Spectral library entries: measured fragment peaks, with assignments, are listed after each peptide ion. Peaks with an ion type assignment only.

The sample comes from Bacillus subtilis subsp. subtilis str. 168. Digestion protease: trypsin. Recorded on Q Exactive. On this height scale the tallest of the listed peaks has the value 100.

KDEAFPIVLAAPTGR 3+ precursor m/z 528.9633
115.087 35 (int. AA-CO) / 120.081 75 (Imm-F) / 143.082 17 (int. AA) / 175.119 43 (y1) / 430.242 100 (y4) / 501.276 58 (y5) / 572.314 89 (y6) / 591.276 62 (b5) / 685.398 56 (y7) / 801.416 50 (b7) /
900.488 42 (b8)
Estimated probability: 0.99

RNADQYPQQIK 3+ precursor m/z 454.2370
101.071 4 (Imm-Q) / 129.102 23 (y1-H2O) / 130.086 16 (y1-NH3) / 136.076 100 (Imm-Y) / 147.113 23 (y1) / 226.118 13 (int. PQ) / 260.197 8 (y2) / 271.153 5 (b2) / 307.188 4 (y5++) / 342.189 3 (b3) /
354.178 18 (int. PQQ) / 370.246 2 (y3-H2O) / 371.230 3 (y3-NH3) / 388.254 5 (y3) / 457.215 42 (b4) / 467.258 4 (int. PQQI) / 499.290 2 (y4-NH3) / 516.309 3 (y4) / 585.274 39 (b5) / 613.366 32 (y5) /
720.339 3 (a6) / 748.339 4 (b6)
Estimated probability: 0.99

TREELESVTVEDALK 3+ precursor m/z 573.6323
129.102 100 (y1-H2O) / 130.086 20 (y1-NH3) / 147.113 68 (y1) / 316.115 20 (int. EDA) / 370.174 20 (b3-NH3) / 446.263 24 (y4) / 516.240 44 (b4) / 575.305 44 (y5) / 629.323 34 (b5) / 674.377 35 (y6) /
758.358 43 (b6) / 775.419 62 (y7) / 827.394 33 (b7-H2O) / 845.403 56 (b7) / 874.496 22 (y8)
Estimated probability: 0.99